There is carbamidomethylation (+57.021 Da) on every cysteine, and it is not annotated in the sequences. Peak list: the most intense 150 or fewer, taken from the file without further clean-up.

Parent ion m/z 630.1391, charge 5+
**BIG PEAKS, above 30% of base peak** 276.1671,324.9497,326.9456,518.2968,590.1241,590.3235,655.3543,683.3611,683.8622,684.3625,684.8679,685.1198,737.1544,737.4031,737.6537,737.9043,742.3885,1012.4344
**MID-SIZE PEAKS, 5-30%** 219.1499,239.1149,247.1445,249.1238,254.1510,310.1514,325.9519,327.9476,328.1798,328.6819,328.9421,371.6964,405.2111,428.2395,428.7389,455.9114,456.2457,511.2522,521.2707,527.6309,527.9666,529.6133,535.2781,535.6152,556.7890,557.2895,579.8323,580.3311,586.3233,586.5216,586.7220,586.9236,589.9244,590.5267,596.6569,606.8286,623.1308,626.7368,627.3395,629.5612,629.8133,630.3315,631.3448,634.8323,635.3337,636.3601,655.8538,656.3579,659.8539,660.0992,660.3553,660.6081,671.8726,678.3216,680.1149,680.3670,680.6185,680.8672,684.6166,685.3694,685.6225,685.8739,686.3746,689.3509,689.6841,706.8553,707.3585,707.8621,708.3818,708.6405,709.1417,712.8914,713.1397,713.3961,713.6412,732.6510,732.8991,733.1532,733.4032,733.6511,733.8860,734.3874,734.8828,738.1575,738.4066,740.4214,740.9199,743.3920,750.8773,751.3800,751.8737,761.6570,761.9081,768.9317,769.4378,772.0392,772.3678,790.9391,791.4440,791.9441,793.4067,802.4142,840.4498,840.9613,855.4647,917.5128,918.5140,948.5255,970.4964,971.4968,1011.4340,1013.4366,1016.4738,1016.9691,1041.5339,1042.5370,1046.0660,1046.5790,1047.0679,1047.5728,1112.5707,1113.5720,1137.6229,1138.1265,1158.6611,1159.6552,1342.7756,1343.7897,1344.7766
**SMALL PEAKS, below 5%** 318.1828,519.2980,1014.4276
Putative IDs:
- NSPLVSRLTLYDIAHTPGVAADLSHIETR [firm, 99%]
Formula: C138H224N40O44; Precursor error: +2.3 ppm; Explained intensity: 41%; Bond coverage: 16 of 28; Source protein: Malate dehydrogenase, mitochondrial (Mdh2, P08249); Residues: 46-74
Ions assigned: 276.17 y2+, 405.21 y3+, 518.30 y4+, 655.35 y5+, 328.18 y5++, 742.39 y6+, 371.70 y6++, 855.46 y7+, 428.24 y7++, 970.50 y8+, 1041.53 y9+, 521.27 y9++, 1112.57 y10+, 556.79 y10++, 634.83 y12++, 683.36 y13++, 455.91 y13+++, 733.89 y14++, 802.41 y15++, 535.28 y15+++, 596.66 y17+++, 689.35 y19+++, 589.92 y27^5, 680.37 b12++, 793.41 y15-H2O++, 737.40 b7-NH3+, 626.74 prec-NH3^5, 254.15 PGV internal, 310.15 AHT internal, 511.25 PGVAAD internal, 328.68 y5++ iso1, 428.74 y7++ iso1, 456.25 y13+++ iso1, 519.30 y4+ iso1, 535.62 y15+++ iso1, 557.29 y10++ iso1, 590.12 y27^5 iso1, 590.32 y27^5 iso2, 590.53 y27^5 iso3, 635.33 y12++ iso1, 656.36 y5+ iso1, 680.87 b12++ iso1, 683.86 y13++ iso1, 684.36 y13++ iso2, 684.87 y13++ iso3, 689.68 y19+++ iso1, 734.39 y14++ iso1, 734.88 y14++ iso2, 743.39 y6+ iso1, 971.50 y8+ iso1, 1042.54 y9+ iso1, 1113.57 y10+ iso1

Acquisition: Biological source: Mus musculus. Sample details: material: primary hepatocytes; genotype: liver-specific Cluh knockout. Protein digestion was performed with trypsin. These are HCD spectra acquired on Q Exactive.